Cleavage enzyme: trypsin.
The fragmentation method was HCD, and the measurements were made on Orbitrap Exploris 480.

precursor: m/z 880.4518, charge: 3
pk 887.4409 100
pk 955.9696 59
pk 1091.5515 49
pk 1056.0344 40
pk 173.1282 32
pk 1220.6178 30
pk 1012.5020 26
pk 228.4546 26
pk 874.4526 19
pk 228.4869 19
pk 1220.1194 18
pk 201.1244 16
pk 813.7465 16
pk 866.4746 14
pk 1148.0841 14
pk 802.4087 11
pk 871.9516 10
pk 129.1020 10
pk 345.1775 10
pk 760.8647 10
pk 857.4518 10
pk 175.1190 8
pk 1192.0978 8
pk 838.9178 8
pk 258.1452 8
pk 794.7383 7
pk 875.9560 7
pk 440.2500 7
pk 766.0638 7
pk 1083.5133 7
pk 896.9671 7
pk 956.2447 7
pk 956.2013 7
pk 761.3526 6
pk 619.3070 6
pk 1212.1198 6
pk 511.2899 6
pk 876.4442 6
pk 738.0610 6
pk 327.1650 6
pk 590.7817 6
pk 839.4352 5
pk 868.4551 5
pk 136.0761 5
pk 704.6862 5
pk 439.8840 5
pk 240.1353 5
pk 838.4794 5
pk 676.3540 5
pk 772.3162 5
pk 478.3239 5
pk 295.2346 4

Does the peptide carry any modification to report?
No reportable modification.

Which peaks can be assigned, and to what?
y1 175.1190, y9 802.4087, y14^2 619.3070, y17^2 760.8647, y18^2 838.9178, y19^2 887.4409, y20^2 955.9696, y21^2 1012.5020, y22^2 1056.0344, y23^2 1091.5515, y24^2 1148.0841, y25^3 794.7383, y26^2 1220.1194, y26^3 813.7465, b2 201.1244, b3 258.1452, b4 345.1775, b9 866.4746, b18^2 875.9560, b3-H2O 240.1353, b4-H2O 327.1650, b5-H2O 440.2500, b6-H2O 511.2899, a2 173.1282, a9 838.4794, p-H2O^3 874.4526, y26^2 isotope 1220.6178

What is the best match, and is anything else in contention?
SLGSLASLHPRPGEGPGHSASAAGAQAR [0.99]